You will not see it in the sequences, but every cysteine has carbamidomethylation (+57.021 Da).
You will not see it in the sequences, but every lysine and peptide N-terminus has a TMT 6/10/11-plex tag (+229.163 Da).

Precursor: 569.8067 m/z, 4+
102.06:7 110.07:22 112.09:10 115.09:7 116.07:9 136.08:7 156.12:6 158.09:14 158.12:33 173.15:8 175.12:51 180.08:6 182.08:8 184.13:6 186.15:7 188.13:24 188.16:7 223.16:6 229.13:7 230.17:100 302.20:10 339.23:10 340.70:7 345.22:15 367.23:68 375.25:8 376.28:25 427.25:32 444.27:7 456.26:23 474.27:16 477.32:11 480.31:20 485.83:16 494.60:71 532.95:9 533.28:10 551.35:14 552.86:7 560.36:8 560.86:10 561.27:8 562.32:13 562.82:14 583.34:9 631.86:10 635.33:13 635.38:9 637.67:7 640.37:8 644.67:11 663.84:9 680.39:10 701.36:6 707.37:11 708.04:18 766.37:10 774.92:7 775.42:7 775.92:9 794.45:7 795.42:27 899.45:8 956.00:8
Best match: HIAEDSDRKYEEVAR
Probability: 99%
Close rivals: n/a
Mods: only the fixed ones; Formula: C92[13C]8H160N26[15N]2O32; Monoisotopic mass: 2275.1963 Da; Explained intensity: 63%; Backbone bonds with an ion: 11 of 14; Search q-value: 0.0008; Protein: Tropomyosin beta chain (Tpm2, P58774); Protein positions: 153-167; Protein's organism: Mus musculus; Measured neutral mass: 2275.198 Da; Order not fixed by the main ion series: S6-D7, Y10-E11, V13-A14
What each peak is:
102.06 7 immonium E
110.07 22 immonium H
112.09 10 immonium R-NH3
115.09 7 ?
116.07 9 ?
136.08 7 immonium Y
156.12 6 ?
158.09 14 y1-NH3
158.12 33 ?
173.15 8 ?
175.12 51 y1
180.08 6 ?
182.08 8 ?
184.13 6 ?
186.15 7 ?
188.13 24 ?
188.16 7 ?
223.16 6 ?
229.13 7 y2-NH3
230.17 100 whole tag
302.20 10 ?
339.23 10 a1
340.70 7 b4(2+)
345.22 15 y3
367.23 68 b1
375.25 8 ?
376.28 25 ?
427.25 32 y8(3+)
444.27 7 ?
456.26 23 y4-H2O
474.27 16 y4
477.32 11 ?
480.31 20 b2
485.83 16 ?
494.60 71 y10(3+)
532.95 9 y11(3+)
533.28 10 y11(3+) iso1
551.35 14 b3
552.86 7 ?
560.36 8 ?
560.86 10 ?
561.27 8 ?
562.32 13 y7(2+)
562.82 14 y7(2+) iso1
583.34 9 ?
631.86 10 y8-NH3(2+)
635.33 13 ?
635.38 9 ?
637.67 7 ?
640.37 8 y8(2+)
644.67 11 b12(3+)
663.84 9 ?
680.39 10 b4
701.36 6 ?
707.37 11 ?
708.04 18 ?
766.37 10 y6
774.92 7 ?
775.42 7 ?
775.92 9 ?
794.45 7 ?
795.42 27 b5
899.45 8 ?
956.00 8 ?

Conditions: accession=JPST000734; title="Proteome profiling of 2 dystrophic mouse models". Taxon: Mus musculus. The sample: strain: C57BL/6 background; material: tibialis anterior muscle; health: mixed: healthy and Duchenne muscular dystrophy models; time: 16 weeks of age; multiplexed genotypes: wild type, mdx, mdx52 (3 mice each); fraction: IEF fraction 71. Proteolytic enzyme: trypsin. Measured on Q Exactive (HCD).